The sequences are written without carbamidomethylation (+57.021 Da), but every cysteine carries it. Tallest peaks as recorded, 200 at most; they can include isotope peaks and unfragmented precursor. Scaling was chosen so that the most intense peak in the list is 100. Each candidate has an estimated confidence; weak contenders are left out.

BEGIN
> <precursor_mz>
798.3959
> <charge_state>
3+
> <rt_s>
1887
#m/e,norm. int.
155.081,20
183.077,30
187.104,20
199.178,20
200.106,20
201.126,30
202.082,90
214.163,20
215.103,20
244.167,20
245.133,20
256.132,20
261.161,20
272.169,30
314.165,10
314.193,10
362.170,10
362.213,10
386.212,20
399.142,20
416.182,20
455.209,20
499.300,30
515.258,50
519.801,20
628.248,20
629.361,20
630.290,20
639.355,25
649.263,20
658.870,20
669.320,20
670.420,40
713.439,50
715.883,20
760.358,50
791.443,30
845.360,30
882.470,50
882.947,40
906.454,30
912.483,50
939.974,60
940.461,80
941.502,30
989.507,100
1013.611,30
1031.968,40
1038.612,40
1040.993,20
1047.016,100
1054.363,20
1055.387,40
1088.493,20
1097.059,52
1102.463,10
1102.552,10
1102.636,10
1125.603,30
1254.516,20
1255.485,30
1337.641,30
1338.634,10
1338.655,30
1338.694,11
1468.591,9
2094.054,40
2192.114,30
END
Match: SNVDVDWFNQRLEDISITGGK
Confidence: 90%
Mods: none
Calculated mass: 2392.1659 Da
Error: -0.0 ppm
Share of listed intensity explained: 28%
Backbone bonds with an ion: 8 of 20
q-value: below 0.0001
Order taken from the database: S1-N2, W7-F8, Q10-T18, G19-K21
Annotation: 989.51 y17 2+, 1047.02 y18 2+, 202.08 b2, 939.97 y16 2+, 515.26 b5, 882.47 y15 2+, 2192.11 y19, 187.10 y2-NH3, 261.16 y3, 416.18 b4, 658.87 y12 2+, 715.88 y13 2+

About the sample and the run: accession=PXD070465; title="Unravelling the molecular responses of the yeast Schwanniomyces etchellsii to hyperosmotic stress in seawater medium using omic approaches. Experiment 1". Recorded for this sample: organism: Schwanniomyces etchellsii; strain: CECT 11406; material: yeast cells. Peptides were produced with trypsin as the protease. Mass spectrometer used: TripleTOF 6600+.